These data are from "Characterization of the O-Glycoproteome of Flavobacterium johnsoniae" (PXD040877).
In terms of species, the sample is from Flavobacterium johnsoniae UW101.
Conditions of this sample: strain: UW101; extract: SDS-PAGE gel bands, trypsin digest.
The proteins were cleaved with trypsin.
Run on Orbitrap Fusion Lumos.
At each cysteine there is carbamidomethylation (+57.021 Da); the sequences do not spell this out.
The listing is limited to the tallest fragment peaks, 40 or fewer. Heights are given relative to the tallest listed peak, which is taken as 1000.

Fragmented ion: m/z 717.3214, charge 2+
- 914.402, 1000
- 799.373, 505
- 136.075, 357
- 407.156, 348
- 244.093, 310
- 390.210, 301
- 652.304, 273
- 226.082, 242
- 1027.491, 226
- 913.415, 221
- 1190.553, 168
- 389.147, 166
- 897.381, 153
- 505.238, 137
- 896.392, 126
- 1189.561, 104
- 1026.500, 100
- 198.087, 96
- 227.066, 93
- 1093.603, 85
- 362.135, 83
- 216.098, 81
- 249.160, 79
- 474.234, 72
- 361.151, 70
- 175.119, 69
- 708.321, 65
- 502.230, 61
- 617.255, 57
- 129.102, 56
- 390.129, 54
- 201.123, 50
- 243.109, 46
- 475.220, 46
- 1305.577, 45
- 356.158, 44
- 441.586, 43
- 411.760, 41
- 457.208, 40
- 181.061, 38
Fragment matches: 175.119 (y1), 390.210 (y3), 505.238 (y4), 652.304 (y5), 799.373 (y6), 914.402 (y7), 1027.491 (y8), 1190.553 (y9), 1305.577 (y10), 244.093 (b2), 407.156 (b3), 896.392 (y7-H2O), 897.381 (y7-NH3), 226.082 (b2-H2O), 227.066 (b2-NH3), 389.147 (b3-H2O), 390.129 (b3-NH3), 502.230 (b4-H2O), 617.255 (b5-H2O), 216.098 (a2), 708.321 (parent-H2O++), 136.075 (immonium Y)
Ranking:
- QDYIN(deam)FFDTNR | 99%
Modified residues: deamidation on N5
Molecular formula: C64H88N16O22
Backbone bonds with an ion: 9 of 10
Neutral mass: 1432.628 Da
Order not shown by the fragments: T9-N10